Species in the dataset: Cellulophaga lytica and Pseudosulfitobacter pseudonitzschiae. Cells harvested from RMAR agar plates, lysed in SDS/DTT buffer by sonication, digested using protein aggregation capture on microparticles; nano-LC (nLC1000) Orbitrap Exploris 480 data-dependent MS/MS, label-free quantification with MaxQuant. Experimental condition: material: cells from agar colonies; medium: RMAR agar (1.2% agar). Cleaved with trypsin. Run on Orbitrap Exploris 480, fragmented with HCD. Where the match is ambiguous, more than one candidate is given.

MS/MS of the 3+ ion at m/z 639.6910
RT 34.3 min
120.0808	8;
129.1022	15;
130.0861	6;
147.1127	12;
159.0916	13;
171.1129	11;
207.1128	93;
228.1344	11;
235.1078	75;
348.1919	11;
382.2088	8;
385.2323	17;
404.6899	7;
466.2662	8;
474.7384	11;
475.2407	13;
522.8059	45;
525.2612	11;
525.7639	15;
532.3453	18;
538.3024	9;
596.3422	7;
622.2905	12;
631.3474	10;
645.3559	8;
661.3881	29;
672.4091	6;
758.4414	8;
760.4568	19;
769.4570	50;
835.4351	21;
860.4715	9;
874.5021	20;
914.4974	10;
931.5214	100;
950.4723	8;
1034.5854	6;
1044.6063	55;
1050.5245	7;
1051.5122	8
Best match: TPGGTAHWLQVPGINIAGK
How sure: medium, 80%
Neutral mass: 1916.051 Da
Assignments:
y1	147.1127
y7	672.4091
y8	769.4570
y8++	385.2323
b7	622.2905
b8++	404.6899
b10++	525.2612
y1-H2O	129.1022
y1-NH3	130.0861
a2	171.1129
a3	228.1344
imm W	159.0916